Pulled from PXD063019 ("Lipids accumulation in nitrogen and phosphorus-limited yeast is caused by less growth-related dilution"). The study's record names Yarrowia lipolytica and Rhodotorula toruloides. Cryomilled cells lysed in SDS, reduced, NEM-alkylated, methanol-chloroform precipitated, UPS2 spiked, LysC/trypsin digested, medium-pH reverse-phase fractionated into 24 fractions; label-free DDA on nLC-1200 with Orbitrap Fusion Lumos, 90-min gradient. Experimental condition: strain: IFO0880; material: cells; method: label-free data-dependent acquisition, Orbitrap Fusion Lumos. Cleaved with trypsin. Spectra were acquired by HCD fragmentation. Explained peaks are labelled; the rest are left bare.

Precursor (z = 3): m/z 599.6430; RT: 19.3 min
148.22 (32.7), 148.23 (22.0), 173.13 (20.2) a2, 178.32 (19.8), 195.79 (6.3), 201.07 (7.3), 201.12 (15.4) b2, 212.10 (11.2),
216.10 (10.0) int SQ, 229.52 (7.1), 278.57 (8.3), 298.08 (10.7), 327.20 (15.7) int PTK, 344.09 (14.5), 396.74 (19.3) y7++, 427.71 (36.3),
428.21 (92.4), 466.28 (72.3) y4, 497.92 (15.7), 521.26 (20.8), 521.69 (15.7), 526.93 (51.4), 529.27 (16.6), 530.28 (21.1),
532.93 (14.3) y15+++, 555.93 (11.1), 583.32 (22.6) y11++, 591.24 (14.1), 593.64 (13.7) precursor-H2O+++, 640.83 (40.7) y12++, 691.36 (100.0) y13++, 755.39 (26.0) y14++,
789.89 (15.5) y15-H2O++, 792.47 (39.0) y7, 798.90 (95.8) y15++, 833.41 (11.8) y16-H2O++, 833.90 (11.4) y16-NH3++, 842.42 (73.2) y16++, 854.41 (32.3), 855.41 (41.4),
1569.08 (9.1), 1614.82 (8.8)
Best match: LSSQTDSNATPTKPPPR
Confidence: very strong, 99%
Other candidates: none
Modifications: none
Elemental formula: C75H125N23O28
Calculated monoisotopic mass: 1795.9064 Da
Share of listed intensity explained: 54%
Backbone bonds with an ion: 8 of 16
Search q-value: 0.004
Protein's organism: Rhodotorula toruloides